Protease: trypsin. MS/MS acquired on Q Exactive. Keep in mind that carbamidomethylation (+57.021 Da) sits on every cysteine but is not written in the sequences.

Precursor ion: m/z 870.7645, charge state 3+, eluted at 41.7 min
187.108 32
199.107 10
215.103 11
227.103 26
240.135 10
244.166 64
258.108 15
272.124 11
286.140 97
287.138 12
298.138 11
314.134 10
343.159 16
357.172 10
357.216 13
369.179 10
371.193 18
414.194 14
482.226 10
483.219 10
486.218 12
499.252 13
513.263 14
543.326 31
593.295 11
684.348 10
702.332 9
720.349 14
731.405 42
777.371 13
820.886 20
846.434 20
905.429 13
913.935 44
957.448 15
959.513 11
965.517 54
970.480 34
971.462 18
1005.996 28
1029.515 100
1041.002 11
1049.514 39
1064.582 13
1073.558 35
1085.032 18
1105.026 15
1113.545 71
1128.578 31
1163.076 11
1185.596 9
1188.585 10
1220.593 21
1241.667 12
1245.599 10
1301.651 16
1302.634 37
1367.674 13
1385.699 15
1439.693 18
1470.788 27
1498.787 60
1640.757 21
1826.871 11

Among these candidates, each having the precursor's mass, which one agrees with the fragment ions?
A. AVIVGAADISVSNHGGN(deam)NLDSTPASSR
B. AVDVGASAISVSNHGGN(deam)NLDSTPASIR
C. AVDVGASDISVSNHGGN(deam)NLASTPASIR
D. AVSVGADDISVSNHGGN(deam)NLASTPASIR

B (AVDVGASAISVSNHGGN(deam)NLDSTPASIR).

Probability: 0.95
Matched peaks:
- int SV, 187.108
- int TP, 199.107
- int VD, 215.103
- int DVG, 272.124
- b3, 286.140
- int N(deam)NL, 343.159
- int VDVG, 371.193
- b6, 513.263
- y5, 543.326
- y14++, 720.349
- y7, 731.405
- y15++, 777.371
- y16++, 820.886
- y8, 846.434
- y18-NH3++, 905.429
- y18++, 913.935
- y9, 959.513
- y19++, 970.480
- y20++, 1005.996
- y21-NH3++, 1041.002
- y21++, 1049.514
- y10, 1073.558
- y22++, 1085.032
- y23-NH3++, 1105.026
- y23++, 1113.545
- y24++, 1163.076
- y11, 1188.585
- y25++, 1220.593
- y12, 1245.599
- y13, 1302.634
- y14, 1439.693
- y16, 1640.757
- y18, 1826.871